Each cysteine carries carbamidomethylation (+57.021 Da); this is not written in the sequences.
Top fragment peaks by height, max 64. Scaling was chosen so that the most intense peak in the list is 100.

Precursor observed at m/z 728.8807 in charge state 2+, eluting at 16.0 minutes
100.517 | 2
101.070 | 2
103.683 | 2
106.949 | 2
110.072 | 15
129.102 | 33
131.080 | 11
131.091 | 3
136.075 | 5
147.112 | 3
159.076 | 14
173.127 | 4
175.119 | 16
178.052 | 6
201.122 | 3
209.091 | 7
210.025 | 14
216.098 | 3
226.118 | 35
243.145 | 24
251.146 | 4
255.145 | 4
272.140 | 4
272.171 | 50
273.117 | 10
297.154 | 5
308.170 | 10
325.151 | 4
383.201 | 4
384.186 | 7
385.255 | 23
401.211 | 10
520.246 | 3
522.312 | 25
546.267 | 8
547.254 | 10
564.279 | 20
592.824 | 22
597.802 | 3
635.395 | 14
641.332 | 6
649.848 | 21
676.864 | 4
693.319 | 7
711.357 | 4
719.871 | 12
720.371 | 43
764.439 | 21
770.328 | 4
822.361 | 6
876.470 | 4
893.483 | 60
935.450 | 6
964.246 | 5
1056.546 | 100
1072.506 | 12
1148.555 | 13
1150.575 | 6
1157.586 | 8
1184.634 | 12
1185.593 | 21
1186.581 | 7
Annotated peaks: 175.119: y1, 272.171: y2, 385.255: y3, 522.312: y4, 635.395: y5, 764.439: y6, 893.483: y7, 1056.546: y8, 1184.634: y9, 592.824: y9(2+), 649.848: y10(2+), 159.076: b2, 273.117: b3, 401.211: b4, 564.279: b5, 693.319: b6, 822.361: b7, 935.450: b8, 1072.506: b9, 1185.593: b10, 255.145: y2-17, 876.470: y7-17, 641.332: y10-17(2+), 383.201: b4-18, 384.186: b4-17, 546.267: b5-18, 547.254: b5-17, 131.080: a2, 1157.586: a10, 719.871: parent-18(2+), 720.371: parent-17(2+), 243.145: internal NK, 110.072: imm. H, 136.075: imm. Y
Leading candidate: SANKYEEIHLPR
Est. probability: 99%
Not ruled out: none found
Modified residues: none
Error: -0.1 ppm
Intensity explained: 76%
Taxon: Homo sapiens
Neutral mass: 1455.747 Da

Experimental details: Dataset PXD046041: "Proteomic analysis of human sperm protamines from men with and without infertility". Sample species: Homo sapiens. Sample details: material: sperm; extract: acid-extracted protamines, gel bands of protamine 1 and 2. Protease used: trypsin. The experiment used Orbitrap Fusion Lumos as its mass spectrometer.